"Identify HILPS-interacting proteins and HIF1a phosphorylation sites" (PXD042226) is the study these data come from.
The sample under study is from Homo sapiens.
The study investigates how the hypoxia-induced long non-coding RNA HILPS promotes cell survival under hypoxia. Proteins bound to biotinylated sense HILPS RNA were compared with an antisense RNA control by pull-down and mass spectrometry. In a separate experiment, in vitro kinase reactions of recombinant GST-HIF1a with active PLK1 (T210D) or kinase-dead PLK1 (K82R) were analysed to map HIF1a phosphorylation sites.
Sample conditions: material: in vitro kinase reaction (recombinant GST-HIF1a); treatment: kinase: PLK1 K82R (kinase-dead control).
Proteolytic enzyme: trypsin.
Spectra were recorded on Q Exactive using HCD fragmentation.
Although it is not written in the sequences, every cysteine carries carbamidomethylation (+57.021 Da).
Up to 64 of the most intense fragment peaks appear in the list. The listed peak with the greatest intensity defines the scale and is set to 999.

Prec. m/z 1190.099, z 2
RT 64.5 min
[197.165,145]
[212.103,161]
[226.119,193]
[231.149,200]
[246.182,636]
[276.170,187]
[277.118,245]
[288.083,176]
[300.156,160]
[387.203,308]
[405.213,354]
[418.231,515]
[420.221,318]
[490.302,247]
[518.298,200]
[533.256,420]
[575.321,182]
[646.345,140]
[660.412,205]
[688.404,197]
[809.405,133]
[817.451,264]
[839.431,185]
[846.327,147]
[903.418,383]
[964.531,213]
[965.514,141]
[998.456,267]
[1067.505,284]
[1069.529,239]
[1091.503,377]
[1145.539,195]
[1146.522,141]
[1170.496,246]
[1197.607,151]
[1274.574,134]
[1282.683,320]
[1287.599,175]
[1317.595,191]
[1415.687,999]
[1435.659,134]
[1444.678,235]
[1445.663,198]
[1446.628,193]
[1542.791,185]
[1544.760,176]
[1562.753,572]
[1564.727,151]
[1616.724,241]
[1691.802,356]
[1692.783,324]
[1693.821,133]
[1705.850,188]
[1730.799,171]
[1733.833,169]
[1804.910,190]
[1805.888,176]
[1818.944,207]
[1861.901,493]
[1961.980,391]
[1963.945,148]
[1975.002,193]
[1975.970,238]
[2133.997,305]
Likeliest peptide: no reliable match